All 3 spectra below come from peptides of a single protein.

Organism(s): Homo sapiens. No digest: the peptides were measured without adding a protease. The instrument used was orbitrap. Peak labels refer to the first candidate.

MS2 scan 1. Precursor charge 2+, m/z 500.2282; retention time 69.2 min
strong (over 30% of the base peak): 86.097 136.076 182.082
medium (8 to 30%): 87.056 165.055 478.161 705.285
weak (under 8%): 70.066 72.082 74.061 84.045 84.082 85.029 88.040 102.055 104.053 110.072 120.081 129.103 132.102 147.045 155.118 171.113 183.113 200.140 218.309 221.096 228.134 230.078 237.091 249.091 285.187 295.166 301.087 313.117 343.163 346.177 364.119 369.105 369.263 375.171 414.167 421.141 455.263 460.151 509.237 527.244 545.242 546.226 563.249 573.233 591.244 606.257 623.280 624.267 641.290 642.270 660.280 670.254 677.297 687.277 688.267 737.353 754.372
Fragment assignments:
182.08: y1 +Y
295.17: y2 +L
249.09: b2 +M[Oxidation]T
364.12: b3 +D
421.14: b4 +G
478.16: b5 +G
591.24: b6 +L
705.29: b7 +N
460.15: b5-H2O
527.24: b6-CH4SO
573.23: b6-H2O
641.29: b7-CH4SO
687.28: b7-H2O
688.27: b7-NH3
754.37: b8-CH4SO
221.10: a2
563.25: a6
677.30: a7
171.11: int(GL)
200.14: int(LN-CO)
228.13: int(LN)
230.08: int(DGG)
343.16: int(DGGL)
74.06: imm T
86.10: imm L/I
87.06: imm N
88.04: imm D
104.05: imm M
136.08: imm Y
Proposed peptide: M[Oxidation]TDGGLNLY (secure, 99%)

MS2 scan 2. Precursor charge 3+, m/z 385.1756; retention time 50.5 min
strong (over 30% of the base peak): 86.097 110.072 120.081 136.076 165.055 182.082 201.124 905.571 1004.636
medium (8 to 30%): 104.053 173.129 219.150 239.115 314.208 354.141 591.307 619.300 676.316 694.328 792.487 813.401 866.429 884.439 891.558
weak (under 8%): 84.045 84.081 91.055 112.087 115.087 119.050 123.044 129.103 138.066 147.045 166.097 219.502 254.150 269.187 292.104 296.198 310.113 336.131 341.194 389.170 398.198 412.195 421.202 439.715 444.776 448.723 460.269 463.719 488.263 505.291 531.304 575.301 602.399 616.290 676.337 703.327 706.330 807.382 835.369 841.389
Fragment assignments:
182.08: y1 +Y
616.29: y4 +RFM
703.33: y5 +S
239.12: b2 +HT
354.14: b3 +D
694.33: b6 +PSR
421.20: b7++ +F
336.13: b3-H2O
676.32: b6-H2O
412.20: b7-H2O++
341.19: int(PSR)
488.26: int(PSRF)
619.30: int(PSRFM)
104.05: imm M
110.07: imm H
112.09: imm R-NH3
120.08: imm F
136.08: imm Y
Proposed peptide: HTDPSRFMY (secure, 99%)

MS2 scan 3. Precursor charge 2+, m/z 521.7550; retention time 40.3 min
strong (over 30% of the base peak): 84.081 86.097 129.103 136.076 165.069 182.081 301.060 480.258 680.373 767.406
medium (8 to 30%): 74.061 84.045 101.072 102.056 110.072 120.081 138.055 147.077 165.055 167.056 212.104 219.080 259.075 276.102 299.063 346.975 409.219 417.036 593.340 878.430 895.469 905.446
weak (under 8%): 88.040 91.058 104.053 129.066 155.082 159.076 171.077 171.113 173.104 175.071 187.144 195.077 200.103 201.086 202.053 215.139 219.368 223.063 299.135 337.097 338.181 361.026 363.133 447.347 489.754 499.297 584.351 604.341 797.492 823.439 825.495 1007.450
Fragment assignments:
182.08: y1 +Y
338.18: y2 +R
409.22: y3 +A
480.26: y4 +A
593.34: y5 +L
680.37: y6 +S
767.41: y7 +S
895.47: y8 +Q
276.10: b2 +M[Oxidation]Q
363.13: b3 +S
878.43: y8-NH3
212.10: b2-CH4SO
259.08: b2-NH3
299.14: b3-CH4SO
489.75: p-CH4SO++
147.08: int(SS-CO)
175.07: int(SS)
84.05: imm Q-NH3
86.10: imm L/I
101.07: imm Q
104.05: imm M
136.08: imm Y
Proposed peptide: M[Oxidation]QSSLAARY (secure, 99%)

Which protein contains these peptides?
Neuron navigator 3 (NAV3, Q8IVL0).